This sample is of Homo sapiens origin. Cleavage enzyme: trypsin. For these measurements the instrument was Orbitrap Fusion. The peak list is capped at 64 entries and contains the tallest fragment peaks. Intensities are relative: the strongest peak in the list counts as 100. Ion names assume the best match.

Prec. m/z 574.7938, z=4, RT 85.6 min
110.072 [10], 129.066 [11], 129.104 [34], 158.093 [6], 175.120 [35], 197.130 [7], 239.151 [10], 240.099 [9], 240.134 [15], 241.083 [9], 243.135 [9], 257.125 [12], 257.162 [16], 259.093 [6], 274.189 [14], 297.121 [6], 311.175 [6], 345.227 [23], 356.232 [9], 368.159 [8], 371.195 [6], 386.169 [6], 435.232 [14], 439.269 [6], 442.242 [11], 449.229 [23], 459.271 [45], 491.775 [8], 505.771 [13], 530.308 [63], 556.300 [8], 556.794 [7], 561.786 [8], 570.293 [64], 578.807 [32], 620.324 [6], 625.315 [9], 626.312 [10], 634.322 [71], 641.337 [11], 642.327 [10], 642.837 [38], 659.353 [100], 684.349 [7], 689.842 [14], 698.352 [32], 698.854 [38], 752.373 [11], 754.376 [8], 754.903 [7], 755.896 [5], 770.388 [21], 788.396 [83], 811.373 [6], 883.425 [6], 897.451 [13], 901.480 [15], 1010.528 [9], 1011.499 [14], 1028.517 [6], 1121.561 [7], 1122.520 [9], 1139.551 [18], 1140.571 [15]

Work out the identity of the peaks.
175.120 = y1 +R; 274.189 = y2 +V; 345.227 = y3 +A; 459.271 = y4 +N; 530.308 = y5 +A; 659.353 = y6 +E; 788.396 = y7 +E; 901.480 = y8 +L; 257.162 = b2 +KQ; 356.232 = b3 +V; 897.451 = b8; 449.229 = b8++; 1010.528 = b9 +L; 505.771 = b9++; 570.293 = b10++ +E; 634.322 = b11++ +Q; 698.352 = b12++ +Q; 158.093 = y1-NH3; 442.242 = y4-NH3; 641.337 = y6-H2O; 642.327 = y6-NH3; 770.388 = y7-H2O; 1140.571 = y10-NH3; 1011.499 = y18-H2O++; 239.151 = b2-H2O; 240.134 = b2-NH3; 439.269 = b4-H2O; 1121.561 = b10-H2O; 625.315 = b11-H2O++; 689.842 = b12-NH3++; 241.083 = int EE-H2O; 243.135 = int LE; 257.125 = int QQ; 259.093 = int EE; 368.159 = int EQQ-H2O; 371.195 = int LEQ; 386.169 = int EQQ; 110.072 = H immonium; 698.854 = b12++ 13C

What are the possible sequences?
1. KQVTESSHLEQQLEEANAVR - 0.99